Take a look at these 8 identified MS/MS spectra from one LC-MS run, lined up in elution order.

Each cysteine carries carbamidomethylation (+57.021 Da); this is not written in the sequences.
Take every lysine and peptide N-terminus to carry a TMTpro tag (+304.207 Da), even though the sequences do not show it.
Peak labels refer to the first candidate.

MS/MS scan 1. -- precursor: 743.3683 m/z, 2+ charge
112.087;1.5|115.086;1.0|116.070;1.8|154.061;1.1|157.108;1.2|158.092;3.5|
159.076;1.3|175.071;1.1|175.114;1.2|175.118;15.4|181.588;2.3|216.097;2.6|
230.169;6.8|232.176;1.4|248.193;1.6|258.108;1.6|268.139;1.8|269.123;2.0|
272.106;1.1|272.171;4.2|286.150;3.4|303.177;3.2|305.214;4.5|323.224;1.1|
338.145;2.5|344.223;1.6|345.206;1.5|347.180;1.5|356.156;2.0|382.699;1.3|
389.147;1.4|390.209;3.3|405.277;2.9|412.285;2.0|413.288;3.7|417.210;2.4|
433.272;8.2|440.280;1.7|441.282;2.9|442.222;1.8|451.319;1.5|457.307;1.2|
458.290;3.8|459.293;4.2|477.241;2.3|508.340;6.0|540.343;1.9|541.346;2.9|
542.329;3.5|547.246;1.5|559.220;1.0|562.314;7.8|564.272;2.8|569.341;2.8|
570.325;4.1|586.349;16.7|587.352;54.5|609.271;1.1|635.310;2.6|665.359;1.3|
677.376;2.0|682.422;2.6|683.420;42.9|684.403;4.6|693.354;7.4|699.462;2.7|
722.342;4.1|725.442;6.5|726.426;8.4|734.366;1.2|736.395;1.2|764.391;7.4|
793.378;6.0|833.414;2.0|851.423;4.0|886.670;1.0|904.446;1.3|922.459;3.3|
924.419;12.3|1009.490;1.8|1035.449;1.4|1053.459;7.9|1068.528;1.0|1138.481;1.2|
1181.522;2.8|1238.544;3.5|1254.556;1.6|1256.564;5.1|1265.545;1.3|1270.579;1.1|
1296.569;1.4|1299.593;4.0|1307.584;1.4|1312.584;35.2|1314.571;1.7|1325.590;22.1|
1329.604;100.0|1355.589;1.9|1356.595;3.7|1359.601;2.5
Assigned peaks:
175.118: y1 +R
303.177: y2 +Q
390.209: y3 +S
477.241: y4 +S
564.272: y5 +S
635.310: y6 +A
722.342: y7 +S
793.378: y8 +A
924.419: y9 +M
1053.459: y10 +E
433.272: b1 +Q
562.314: b2 +E
693.354: b3 +M
764.391: b4 +A
851.423: b5 +S
922.459: b6 +A
1009.490: b7 +S
157.108: y1-H2O
158.092: y1-NH3
286.150: y2-NH3
547.246: y5-NH3
1035.449: y10-H2O
833.414: b5-H2O
904.446: b6-H2O
405.277: a1
665.359: a3
736.395: a4
734.366: precursor-H2O(2+)
112.087: imm R-NH3
305.214: intact tag
Sequence: QEMASASSSQR [confident]
Molecular formula: C52[13C]7H101N17[15N]2O23S
Mass error: +0.4 ppm
Measured neutral mass: 1484.722 Da

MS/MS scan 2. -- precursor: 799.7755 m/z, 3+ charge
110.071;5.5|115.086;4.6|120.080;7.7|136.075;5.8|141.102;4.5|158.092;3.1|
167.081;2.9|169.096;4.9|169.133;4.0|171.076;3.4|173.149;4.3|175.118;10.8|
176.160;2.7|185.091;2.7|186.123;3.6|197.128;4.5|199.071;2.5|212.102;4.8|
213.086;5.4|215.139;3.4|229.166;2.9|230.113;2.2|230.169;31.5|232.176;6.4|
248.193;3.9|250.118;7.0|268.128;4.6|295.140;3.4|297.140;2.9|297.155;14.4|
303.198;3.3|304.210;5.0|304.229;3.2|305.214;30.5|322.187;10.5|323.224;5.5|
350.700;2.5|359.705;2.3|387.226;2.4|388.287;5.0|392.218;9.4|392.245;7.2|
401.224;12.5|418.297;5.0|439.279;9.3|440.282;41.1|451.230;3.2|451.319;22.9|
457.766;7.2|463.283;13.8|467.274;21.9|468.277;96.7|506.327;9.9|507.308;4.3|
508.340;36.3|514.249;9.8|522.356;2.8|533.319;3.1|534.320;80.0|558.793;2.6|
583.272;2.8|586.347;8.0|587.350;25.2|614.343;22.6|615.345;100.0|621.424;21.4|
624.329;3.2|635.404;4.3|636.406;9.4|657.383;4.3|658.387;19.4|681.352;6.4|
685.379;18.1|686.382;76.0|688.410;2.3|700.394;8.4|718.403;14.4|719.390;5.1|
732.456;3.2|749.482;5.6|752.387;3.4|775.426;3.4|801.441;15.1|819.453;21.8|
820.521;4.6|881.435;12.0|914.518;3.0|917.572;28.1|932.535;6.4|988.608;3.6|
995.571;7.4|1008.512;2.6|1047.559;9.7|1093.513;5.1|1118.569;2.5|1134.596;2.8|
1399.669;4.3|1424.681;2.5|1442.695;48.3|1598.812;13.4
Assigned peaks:
451.319: y1 +K
508.340: y2 +G
621.424: y3 +L
749.482: y4 +Q
820.521: y5 +A
917.572: y6 +P
988.608: y7 +A
392.245: b1 +S
463.283: b2 +A
534.320: b3 +A
718.403: b5 +PS
819.453: b6 +T
932.535: b7 +L
1047.559: b8 +D
1134.596: b9 +S
732.456: y4-NH3
700.394: b5-H2O
801.441: b6-H2O
914.518: b7-H2O
506.327: a3
297.155: PAQ internal
514.249: PSTLD internal
305.214: intact tag
Sequence: SAAPSTLDSSSTAPAQLGK [confident]
Molecular formula: C90[13C]14H175N23[15N]4O36
Mass error: +0.1 ppm
Measured neutral mass: 2396.305 Da

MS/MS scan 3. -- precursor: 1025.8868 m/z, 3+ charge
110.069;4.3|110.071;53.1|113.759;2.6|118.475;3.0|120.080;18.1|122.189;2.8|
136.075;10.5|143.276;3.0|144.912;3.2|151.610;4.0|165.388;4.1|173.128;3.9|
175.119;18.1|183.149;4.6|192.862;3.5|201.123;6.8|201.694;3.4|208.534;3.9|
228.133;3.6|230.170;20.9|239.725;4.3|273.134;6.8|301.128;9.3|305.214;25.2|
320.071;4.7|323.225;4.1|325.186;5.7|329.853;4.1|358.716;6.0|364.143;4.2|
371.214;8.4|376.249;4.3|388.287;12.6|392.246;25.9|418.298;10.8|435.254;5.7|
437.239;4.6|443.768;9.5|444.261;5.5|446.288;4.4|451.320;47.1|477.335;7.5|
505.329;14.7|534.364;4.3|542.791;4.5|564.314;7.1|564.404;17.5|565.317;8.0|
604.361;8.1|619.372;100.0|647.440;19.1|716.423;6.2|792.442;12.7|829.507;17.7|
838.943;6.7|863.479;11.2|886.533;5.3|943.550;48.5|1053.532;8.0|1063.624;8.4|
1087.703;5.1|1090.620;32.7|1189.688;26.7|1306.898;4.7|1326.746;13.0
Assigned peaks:
451.320: y1 +K
564.404: y2 +L
392.246: b1 +S
505.329: b2 +I
619.372: b3 +N
716.423: b4 +P
829.507: b5 +L
886.533: b6 +G
943.550: b7 +G
1090.620: b8 +F
1189.688: b9 +V
1326.746: b10 +H
647.440: y3-CH4SO
477.335: a2
173.128: VT-CO internal
201.123: VT internal
228.133: IN internal
273.134: HY-CO internal
301.128: HY internal
325.186: INP internal
110.071: imm H
120.080: imm F
136.075: imm Y
305.214: intact tag
Sequence: SINPLGGFVHYGEVTNDFIM[+15.9949]LK [confident]
Molecular formula: C129[13C]14H221N29[15N]4O39S
Mass error: -0.3 ppm
Measured neutral mass: 3074.639 Da

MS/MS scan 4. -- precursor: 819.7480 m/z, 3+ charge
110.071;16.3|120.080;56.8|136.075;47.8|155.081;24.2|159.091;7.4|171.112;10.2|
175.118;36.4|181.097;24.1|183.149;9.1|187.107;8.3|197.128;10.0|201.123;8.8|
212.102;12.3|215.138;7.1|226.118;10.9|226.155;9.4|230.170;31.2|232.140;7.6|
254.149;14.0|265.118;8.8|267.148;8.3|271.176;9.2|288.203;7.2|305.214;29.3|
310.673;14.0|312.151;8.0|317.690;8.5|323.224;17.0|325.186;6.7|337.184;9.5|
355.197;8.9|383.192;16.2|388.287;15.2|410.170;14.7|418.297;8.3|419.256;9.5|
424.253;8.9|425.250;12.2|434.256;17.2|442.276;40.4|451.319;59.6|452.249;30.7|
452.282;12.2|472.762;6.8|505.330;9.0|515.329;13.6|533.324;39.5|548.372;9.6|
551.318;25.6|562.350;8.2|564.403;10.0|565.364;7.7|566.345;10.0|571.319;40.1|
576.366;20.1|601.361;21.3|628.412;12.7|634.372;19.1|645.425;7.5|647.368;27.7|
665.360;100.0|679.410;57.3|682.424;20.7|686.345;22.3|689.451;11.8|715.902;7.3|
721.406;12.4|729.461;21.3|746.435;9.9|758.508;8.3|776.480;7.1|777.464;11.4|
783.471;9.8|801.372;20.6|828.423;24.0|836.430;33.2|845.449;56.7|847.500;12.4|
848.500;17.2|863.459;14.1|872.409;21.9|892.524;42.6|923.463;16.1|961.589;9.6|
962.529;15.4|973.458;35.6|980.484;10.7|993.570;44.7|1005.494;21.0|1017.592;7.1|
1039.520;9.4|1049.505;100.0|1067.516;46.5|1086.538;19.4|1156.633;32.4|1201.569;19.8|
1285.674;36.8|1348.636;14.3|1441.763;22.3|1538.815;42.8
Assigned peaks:
175.118: y1 +R
232.140: y2 +G
442.276: y4 +PL
571.319: y5 +E
686.345: y6 +D
801.372: y7 +D
872.409: y8 +A
973.458: y9 +T
1086.538: y10 +I
1201.569: y11 +D
1348.636: y12 +F
452.249: b1 +M[+15.9949]
551.318: b2 +V
665.360: b3 +N
863.459: b5 +PT
962.529: b6 +V
425.250: y4-NH3
601.361: b3-CH4SO
845.449: b5-H2O
424.253: a1
410.170: FFD internal
120.080: imm F
305.214: intact tag
Sequence: M[+15.9949]VNPTVFFDITADDEPLGR [confident]
Molecular formula: C103[13C]7H170N24[15N]2O35S
Mass error: +0.1 ppm
Measured neutral mass: 2456.222 Da

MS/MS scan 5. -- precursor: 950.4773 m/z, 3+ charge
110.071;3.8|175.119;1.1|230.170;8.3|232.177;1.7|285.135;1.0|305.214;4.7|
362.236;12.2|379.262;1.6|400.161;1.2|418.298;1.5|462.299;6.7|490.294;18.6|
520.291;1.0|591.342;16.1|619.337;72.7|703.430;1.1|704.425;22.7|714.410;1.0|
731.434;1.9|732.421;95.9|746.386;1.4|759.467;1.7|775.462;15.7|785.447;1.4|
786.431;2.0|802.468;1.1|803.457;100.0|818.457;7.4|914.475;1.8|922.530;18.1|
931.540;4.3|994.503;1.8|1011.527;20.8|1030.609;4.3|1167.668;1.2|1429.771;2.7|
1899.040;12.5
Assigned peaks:
175.119: y1 +R
520.291: y4 +TLM
746.386: y6 +PE
914.475: y8 +PA
1011.527: y9 +P
418.298: b1 +L
703.430: b4 +GID
818.457: b5 +D
931.540: b6 +L
1030.609: b7 +V
1167.668: b8 +H
1429.771: b10 +FD
994.503: y9-NH3
110.071: imm H
305.214: intact tag
Sequence: LGIDDLVHFDFM[+15.9949]DPPAPETLMR [fairly confident]
Molecular formula: C122[13C]7H198N28[15N]2O38S2
Mass error: +0.0 ppm
Measured neutral mass: 2848.410 Da

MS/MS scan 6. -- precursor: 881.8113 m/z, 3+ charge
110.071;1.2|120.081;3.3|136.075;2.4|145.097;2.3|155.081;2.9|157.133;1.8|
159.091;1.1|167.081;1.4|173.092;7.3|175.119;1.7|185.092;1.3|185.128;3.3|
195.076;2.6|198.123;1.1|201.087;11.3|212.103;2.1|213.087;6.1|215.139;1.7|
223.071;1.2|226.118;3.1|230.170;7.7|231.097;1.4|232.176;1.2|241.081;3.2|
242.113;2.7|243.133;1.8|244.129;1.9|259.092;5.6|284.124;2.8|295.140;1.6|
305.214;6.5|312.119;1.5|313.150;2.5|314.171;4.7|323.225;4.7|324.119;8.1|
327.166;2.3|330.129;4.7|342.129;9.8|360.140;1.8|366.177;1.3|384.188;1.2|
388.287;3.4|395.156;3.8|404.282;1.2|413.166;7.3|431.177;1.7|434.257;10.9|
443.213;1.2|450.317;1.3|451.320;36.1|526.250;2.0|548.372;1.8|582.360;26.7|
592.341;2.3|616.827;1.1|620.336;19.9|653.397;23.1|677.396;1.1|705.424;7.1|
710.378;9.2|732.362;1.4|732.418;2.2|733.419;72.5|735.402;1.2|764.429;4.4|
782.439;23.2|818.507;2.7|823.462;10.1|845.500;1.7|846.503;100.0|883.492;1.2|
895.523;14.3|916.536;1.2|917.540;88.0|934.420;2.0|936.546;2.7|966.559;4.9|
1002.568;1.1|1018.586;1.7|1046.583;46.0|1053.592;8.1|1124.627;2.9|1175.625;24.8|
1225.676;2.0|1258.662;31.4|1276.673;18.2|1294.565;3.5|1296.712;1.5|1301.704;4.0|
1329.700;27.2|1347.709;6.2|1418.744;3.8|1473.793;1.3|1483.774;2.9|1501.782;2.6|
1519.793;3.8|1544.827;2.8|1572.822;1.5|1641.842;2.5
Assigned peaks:
451.320: y1 +K
582.360: y2 +M
653.397: y3 +A
782.439: y4 +E
895.523: y5 +I
966.559: y6 +A
1053.592: y7 +S
1124.627: y8 +A
1225.676: y9 +T
1296.712: y10 +A
434.257: b1 +E
620.336: b2 +W
733.419: b3 +L
846.503: b4 +L
917.540: b5 +A
1046.583: b6 +E
1175.625: b7 +E
1276.673: b8 +T
1347.709: b9 +A
1418.744: b10 +A
1519.793: b11 +T
764.429: y4-H2O
1258.662: b8-H2O
1329.700: b9-H2O
1501.782: b11-H2O
1572.822: b12-H2O
592.341: a2
705.424: a3
818.507: a4
1018.586: a6
145.097: TA-CO internal
155.081: TA-H2O internal
157.133: LA-CO internal
173.092: TA internal
185.128: LA internal
201.087: AE internal
213.087: ET-H2O internal
215.139: IE-CO internal
226.118: TAA-H2O internal
231.097: ET internal
241.081: EE-H2O internal
243.133: IE internal
244.129: TAA internal
259.092: EE internal
312.119: AEE-H2O internal
314.171: LAE internal
330.129: AEE internal
342.129: EET-H2O internal
360.140: EET internal
431.177: AEET internal
443.213: LAEE internal
159.091: imm W
305.214: intact tag
Sequence: EWLLAEETAATASAIEAMK [confident]
Molecular formula: C105[13C]14H193N23[15N]4O37S
Mass error: -0.1 ppm
Measured neutral mass: 2642.412 Da

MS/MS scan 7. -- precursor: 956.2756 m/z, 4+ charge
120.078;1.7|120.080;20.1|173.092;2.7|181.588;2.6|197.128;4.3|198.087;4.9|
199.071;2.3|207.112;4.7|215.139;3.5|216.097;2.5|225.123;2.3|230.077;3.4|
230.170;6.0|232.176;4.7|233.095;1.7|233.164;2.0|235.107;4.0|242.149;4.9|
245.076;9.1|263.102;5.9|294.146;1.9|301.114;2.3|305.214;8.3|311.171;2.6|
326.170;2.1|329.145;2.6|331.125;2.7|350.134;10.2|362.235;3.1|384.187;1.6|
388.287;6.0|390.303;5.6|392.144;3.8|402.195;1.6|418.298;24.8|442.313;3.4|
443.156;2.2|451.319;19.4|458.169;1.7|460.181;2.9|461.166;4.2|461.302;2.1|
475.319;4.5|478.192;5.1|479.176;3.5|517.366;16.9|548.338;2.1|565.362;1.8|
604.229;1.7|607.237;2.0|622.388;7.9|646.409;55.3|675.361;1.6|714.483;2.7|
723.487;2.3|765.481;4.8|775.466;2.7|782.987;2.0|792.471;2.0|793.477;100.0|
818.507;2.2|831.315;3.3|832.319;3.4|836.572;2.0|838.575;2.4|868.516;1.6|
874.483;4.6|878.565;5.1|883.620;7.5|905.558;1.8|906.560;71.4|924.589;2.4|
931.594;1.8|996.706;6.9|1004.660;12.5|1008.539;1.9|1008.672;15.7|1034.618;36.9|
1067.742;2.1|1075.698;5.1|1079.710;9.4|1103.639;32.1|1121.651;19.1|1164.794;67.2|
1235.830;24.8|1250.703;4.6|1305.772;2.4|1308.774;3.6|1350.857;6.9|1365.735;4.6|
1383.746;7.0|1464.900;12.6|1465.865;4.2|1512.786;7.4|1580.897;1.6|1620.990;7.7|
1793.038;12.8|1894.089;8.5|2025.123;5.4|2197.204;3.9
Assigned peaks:
451.319: y1 +K
883.620: y2 +K
442.313: y2(2+)
996.706: y3 +L
1067.742: y4 +A
1164.794: y5 +P
1235.830: y6 +A
1350.857: y7 +D
1464.900: y8 +N
1620.990: y10 +GV
868.516: y11(2+) +D
1793.038: y12 +G
1894.089: y13 +T
2025.123: y14 +M
2197.204: y16 +TA
418.298: b1 +I
517.366: b2 +V
646.409: b3 +E
793.477: b4 +F
906.560: b5 +L
1034.618: b6 +Q
1121.651: b7 +S
1383.746: b9 +FD
1512.786: b10 +E
775.466: b4-H2O
1103.639: b7-H2O
1250.703: b8-H2O
1365.735: b9-H2O
390.303: a1
765.481: a4
878.565: a5
173.092: TA internal
197.128: IT-H2O internal
198.087: QS-H2O internal
207.112: SF-CO internal
215.139: IT internal
216.097: QS internal
230.077: ND internal
233.095: MT internal
235.107: SF internal
242.149: LQ internal
245.076: DE internal
263.102: FD internal
301.114: NDA internal
329.145: VND internal
331.125: TGDG internal
350.134: SFD internal
392.144: FDE internal
478.192: QSFD internal
479.176: SFDE internal
714.483: PALK internal
120.080: imm F
305.214: intact tag
Sequence: IVEFLQSFDEITAMTGDGVNDAPALKK [confident]
Molecular formula: C153[13C]21H280N34[15N]6O52S
Mass error: -0.3 ppm
Measured neutral mass: 3821.073 Da

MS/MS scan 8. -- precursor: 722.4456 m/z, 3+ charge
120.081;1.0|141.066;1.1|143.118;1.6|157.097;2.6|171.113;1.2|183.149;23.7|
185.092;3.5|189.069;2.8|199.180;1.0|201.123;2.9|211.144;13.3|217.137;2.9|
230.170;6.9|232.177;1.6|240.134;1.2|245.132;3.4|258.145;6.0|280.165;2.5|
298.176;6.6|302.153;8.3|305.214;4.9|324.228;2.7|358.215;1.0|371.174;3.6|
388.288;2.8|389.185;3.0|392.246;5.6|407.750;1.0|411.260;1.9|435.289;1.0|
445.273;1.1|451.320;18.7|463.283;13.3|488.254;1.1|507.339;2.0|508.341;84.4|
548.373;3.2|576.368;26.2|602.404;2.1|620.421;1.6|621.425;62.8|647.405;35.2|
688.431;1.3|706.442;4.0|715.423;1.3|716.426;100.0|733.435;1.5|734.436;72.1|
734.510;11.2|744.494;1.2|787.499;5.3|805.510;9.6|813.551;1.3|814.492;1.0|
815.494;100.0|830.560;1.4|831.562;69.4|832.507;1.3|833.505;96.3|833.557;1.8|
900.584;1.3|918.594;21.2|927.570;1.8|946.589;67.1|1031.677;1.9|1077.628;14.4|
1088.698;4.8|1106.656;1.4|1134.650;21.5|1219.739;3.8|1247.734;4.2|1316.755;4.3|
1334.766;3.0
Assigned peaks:
451.320: y1 +K
508.341: y2 +G
621.425: y3 +L
734.510: y4 +I
831.562: y5 +P
918.594: y6 +S
1031.677: y7 +L
1088.698: y8 +G
1219.739: y9 +M
392.246: b1 +S
463.283: b2 +A
576.368: b3 +L
647.405: b4 +A
734.436: b5 +S
833.505: b6 +V
946.589: b7 +I
1077.628: b8 +M
1134.650: b9 +G
1247.734: b10 +L
1334.766: b11 +S
900.584: y6-H2O
507.339: y7-H2O(2+)
445.273: b2-H2O
716.426: b5-H2O
815.494: b6-H2O
1316.755: b11-H2O
435.289: a2
548.373: a3
706.442: a5
805.510: a6
1106.656: a9
143.118: GL-CO internal
157.097: SP-CO internal
171.113: GL internal
183.149: PI-CO internal
185.092: SP internal
189.069: MG internal
201.123: LS internal
211.144: PI internal
217.137: IM-CO internal
240.134: ASV-H2O internal
245.132: IM internal
258.145: ASV internal
280.165: LSP-H2O internal
298.176: LSP internal
302.153: IMG internal
324.228: PIL internal
389.185: MGLS internal
411.260: LSPI internal
305.214: intact tag
Sequence: SALASVIMGLSPILGK [confident]
Molecular formula: C86[13C]14H175N19[15N]4O26S
Mass error: -0.0 ppm
Measured neutral mass: 2164.315 Da

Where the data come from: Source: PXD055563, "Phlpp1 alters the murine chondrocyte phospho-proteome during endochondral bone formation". Derived from Mus musculus. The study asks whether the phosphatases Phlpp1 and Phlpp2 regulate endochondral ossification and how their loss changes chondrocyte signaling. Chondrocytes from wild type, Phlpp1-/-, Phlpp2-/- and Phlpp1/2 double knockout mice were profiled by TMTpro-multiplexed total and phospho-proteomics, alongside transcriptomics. Sample conditions: material: chondrocytes; extract: total protein (unenriched); fraction: 03. Proteolysis was carried out with trypsin. MS used: Orbitrap Fusion Lumos.